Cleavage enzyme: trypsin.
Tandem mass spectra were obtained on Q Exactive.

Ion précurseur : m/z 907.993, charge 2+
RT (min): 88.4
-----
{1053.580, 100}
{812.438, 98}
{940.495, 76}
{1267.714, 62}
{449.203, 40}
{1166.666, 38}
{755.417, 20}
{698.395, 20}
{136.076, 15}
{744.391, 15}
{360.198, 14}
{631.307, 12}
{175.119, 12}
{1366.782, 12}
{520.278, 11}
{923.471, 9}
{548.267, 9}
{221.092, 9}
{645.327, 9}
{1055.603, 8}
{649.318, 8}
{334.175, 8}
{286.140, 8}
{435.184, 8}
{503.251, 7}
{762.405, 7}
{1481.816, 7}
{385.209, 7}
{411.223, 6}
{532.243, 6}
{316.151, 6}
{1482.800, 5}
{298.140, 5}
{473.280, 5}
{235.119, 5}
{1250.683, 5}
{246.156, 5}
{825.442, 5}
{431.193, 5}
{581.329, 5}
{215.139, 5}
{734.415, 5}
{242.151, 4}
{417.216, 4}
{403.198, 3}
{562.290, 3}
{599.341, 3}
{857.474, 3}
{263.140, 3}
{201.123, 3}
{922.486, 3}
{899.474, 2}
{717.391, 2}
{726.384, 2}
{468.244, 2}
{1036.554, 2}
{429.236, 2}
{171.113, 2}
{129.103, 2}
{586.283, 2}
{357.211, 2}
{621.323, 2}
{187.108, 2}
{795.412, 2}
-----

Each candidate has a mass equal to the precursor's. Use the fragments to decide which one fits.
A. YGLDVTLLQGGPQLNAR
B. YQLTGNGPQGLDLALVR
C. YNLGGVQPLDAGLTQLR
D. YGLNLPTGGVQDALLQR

A (YGLDVTLLQGGPQLNAR). Matched b and y ions: 19 for A, 1 for B, 1 for C and 4 for D.

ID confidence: 0.99
Fragment annotation:
175.119,y1 +R
246.156,y2 +A
360.198,y3 +N
473.280,y4 +L
698.395,y6 +PQ
755.417,y7 +G
812.438,y8 +G
940.495,y9 +Q
1053.580,y10 +L
1166.666,y11 +L
1267.714,y12 +T
1366.782,y13 +V
1481.816,y14 +D
221.092,b2 +YG
334.175,b3 +L
449.203,b4 +D
548.267,b5 +V
649.318,b6 +T
762.405,b7 +L
795.412,y8-NH3
923.471,y9-NH3
1036.554,y10-NH3
1250.683,y12-NH3
431.193,b4-H2O
631.307,b6-H2O
744.391,b7-H2O
857.474,b8-H2O
520.278,a5
621.323,a6
899.474,p-NH3 2+
171.113,internal-GL
201.123,internal-VT
215.139,internal-TL
242.151,internal-LQ
286.140,internal-GLD
298.140,internal-DVT-H2O
316.151,internal-DVT
385.209,internal-GLDV
429.236,internal-LDVT
136.076,imm. Y